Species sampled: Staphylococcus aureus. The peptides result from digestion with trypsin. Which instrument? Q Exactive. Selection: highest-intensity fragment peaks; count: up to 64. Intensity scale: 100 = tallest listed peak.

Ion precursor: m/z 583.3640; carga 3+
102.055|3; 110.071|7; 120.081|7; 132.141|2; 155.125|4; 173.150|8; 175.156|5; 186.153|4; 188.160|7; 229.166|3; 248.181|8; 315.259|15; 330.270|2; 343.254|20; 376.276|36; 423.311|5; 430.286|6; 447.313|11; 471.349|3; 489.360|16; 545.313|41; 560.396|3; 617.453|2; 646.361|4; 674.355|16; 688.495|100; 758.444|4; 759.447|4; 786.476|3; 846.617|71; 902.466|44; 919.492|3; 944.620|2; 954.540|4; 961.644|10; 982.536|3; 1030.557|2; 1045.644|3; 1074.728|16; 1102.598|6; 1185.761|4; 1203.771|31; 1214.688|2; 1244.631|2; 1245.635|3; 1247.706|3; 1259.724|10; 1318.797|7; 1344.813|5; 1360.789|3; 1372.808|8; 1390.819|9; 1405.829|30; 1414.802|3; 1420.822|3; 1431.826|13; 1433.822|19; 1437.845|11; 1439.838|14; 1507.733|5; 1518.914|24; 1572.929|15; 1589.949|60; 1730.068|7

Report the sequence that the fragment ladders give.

The precursor, m/z 583.3640 with charge state 3+, has neutral mass 1747.070 Da.

y ladder, read from the C-terminal end, beginning with water plus a proton (19.018):
y1 376.276: +357.258 = K(+229.16)
y2 489.360: +113.084 = L/I
y3 846.617: +357.257 = K(+229.16)
y4 961.644: +115.027 = D
y5 1074.728: +113.084 = L/I
y6 1203.771: +129.043 = E
y7 1318.797: +115.026 = D
y8 1405.829: +87.032 = S
Intact peptide (MH+) less the final y ion: 342.25 = L/I with the terminal +229.16

b series from the N-terminal end, starting value H+ (1.007):
b1 343.254: +342.247 = L/I with the terminal +229.16
b2 430.286: +87.032 = S
b3 545.313: +115.027 = D
b4 674.355: +129.042 = E
b6 902.466: +228.111 = a gap (could be D + L/I, or E + V, or M + P, in either order)
b7 1259.724: +357.258 = K(+229.16)
b8 1372.808: +113.084 = L/I
Delta (MH+ - H2O - last b): 357.26 = K(+229.16)

With a calculated mass of 1747.070 Da, [TMT6plex]-LSDELDK[TMT6plex]LK[TMT6plex] is the matched peptide. The mass differences alone cannot distinguish L from I.

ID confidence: secure
Peak annotations: 846.617 = y3+; 902.466 = b6+; 545.313 = b3+; 376.276 = y1+; 1203.771 = y6+; 1405.829 = y8+; 343.254 = b1+; 674.355 = b4+; 489.360 = y2+; 1074.728 = y5+; 315.259 = a1+; 961.644 = y4+; 1259.724 = b7+; 1372.808 = b8+; 1318.797 = y7+; 430.286 = b2+; 1344.813 = a8+; 646.361 = a4+; 1185.761 = y6-H2O+; 102.055 = Imm-E; 471.349 = y2-H2O+; 944.620 = y4-NH3+